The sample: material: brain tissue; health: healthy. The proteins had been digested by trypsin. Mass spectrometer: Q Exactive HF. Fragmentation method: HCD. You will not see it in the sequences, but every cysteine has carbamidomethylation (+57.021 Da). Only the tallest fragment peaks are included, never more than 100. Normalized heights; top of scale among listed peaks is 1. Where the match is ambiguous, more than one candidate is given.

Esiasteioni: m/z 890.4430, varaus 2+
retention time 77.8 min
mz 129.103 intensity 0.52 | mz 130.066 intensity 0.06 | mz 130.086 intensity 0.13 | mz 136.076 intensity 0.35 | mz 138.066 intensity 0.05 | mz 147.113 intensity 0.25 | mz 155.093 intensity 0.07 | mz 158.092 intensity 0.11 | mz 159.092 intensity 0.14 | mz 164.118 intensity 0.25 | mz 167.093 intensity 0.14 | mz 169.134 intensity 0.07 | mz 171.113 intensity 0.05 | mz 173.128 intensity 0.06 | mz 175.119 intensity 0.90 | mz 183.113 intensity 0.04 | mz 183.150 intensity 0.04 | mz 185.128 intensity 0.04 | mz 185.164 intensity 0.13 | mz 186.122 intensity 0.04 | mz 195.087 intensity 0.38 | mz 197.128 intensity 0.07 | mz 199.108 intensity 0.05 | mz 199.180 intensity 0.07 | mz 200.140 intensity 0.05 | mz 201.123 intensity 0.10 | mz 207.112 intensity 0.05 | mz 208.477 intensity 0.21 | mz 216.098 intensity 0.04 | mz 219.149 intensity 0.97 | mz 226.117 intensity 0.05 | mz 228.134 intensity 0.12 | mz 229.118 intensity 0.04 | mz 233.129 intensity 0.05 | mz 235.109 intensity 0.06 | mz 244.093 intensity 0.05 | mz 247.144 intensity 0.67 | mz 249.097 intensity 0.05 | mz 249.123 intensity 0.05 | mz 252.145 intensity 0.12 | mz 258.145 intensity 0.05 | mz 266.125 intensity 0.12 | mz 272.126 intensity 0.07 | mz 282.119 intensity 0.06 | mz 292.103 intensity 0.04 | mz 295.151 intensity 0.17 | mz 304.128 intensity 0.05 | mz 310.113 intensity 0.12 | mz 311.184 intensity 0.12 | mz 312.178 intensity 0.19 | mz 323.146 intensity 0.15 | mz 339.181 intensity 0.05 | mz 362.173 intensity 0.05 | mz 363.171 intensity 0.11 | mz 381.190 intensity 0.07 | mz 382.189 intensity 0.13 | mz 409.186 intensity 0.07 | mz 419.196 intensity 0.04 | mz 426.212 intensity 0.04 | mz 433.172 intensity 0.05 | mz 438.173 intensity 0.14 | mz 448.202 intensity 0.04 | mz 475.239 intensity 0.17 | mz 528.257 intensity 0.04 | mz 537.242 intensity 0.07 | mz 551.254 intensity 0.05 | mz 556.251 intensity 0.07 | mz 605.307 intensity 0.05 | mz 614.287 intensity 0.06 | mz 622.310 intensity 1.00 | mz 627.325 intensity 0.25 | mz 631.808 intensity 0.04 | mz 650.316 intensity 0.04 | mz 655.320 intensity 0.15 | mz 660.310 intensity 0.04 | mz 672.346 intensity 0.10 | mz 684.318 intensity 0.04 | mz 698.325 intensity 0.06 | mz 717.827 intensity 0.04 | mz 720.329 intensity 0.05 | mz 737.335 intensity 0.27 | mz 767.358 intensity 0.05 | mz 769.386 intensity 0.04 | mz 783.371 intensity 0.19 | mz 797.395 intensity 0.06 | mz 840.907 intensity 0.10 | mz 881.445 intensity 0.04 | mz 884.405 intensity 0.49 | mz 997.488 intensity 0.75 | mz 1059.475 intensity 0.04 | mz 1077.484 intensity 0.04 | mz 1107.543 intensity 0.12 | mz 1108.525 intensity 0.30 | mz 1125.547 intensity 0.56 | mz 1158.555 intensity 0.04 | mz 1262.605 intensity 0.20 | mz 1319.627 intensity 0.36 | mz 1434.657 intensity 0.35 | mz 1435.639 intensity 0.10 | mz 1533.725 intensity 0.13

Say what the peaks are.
{"y4": 622.310, "a2": 219.149, "y1": 175.119, "y7": 997.488, "b2": 247.144, "y8": 1125.547, "y6": 884.405, "internal GH": 195.087, "y10": 1319.627, "y11": 1434.657, "Imm-Y": 136.076, "y8-NH3": 1108.525, "y5": 737.335, "a6": 627.325, "y9": 1262.605, "b7": 783.371, "y2": 312.178, "y3": 475.239, "y2-NH3": 295.151, "b6": 655.320, "internal GHQ": 323.146, "internal GH-CO": 167.093, "internal DGHQ": 438.173, "y12": 1533.725, "internal HQ": 266.125, "internal DGH": 310.113, "y8-H2O": 1107.543, "y1-NH3": 158.092, "y13(2+)": 840.907, "internal VDG": 272.126, "internal VDGH": 409.186, "y12(2+)": 767.358, "internal FVD": 362.173, "y9(2+)": 631.808, "y11(2+)": 717.827, "y10(2+)": 660.310, "internal FVDG": 419.196, "b10": 1158.555}

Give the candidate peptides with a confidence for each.
VFVDGHQLFDFYHR
Confidence in the match: very high

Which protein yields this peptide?
Galectin (A0ABI7ZK00), residues 350 to 363.

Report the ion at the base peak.
m/z 622.310 is labelled y4, which refers to the last 4 residues (FYHR), charge 1+.

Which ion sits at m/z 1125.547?
That peak, m/z 1125.547, is y8: the last 8 residues (QLFDFYHR), charge 1+.

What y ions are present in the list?
y1, y2, y3, y4, y5, y6, y7, y8, y9, y10, y11, y12 and y13.